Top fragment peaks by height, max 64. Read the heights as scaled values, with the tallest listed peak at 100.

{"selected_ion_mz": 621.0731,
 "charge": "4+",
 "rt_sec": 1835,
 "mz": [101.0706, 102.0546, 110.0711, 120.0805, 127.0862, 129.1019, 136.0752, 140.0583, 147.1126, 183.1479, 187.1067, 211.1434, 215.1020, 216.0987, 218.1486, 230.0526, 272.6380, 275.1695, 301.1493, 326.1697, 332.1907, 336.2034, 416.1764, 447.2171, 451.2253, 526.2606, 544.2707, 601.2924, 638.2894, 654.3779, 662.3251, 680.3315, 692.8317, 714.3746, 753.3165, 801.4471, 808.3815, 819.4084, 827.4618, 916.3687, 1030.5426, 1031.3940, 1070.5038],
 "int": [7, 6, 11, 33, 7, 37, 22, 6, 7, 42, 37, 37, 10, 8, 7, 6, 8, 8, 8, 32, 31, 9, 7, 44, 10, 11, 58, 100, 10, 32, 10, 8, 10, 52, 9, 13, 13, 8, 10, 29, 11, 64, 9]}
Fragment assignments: y1+ 147.11 | y3+ 275.17 | y4+ 332.19 | y5+ 447.22 | y6+ 544.27 | y6++ 272.64 | y7+ 601.29 | y7++ 301.15 | y8+ 714.37 | y9+ 827.46 | b3+ 336.20 | b4+ 451.23 | b7+ 680.33 | b8+ 808.38 | y1-H2O+ 129.10 | y2-NH3+ 187.11 | b7-H2O+ 662.33 | immonium Q 101.07 | immonium H 110.07 | immonium F 120.08
Call: VVHDASAQFDKGQVTAIIGPN(+0.98)GAGK
Confidence in the match: confident
Not ruled out: none
Mass error: -1.1 ppm | Cleavages seen: 12 of 24 | Species: Vibrio cholerae | Precursor neutral mass: 2480.263 Da

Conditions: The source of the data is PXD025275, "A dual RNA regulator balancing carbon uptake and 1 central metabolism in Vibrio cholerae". Species: Vibrio cholerae O1 biovar El Tor str. N16961. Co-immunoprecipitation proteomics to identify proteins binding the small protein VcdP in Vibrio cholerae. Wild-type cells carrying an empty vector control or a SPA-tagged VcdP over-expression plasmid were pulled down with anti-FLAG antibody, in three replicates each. Experimental condition: material: cell lysate immunoprecipitate; genotype: wild type with SPA-tagged vcdP over-expression plasmid; treatment: anti-FLAG pull-down; medium: LB; time: mid-log phase. Proteins were proteolysed with trypsin. The spectra come from Q Exactive Plus, and fragmentation was by HCD.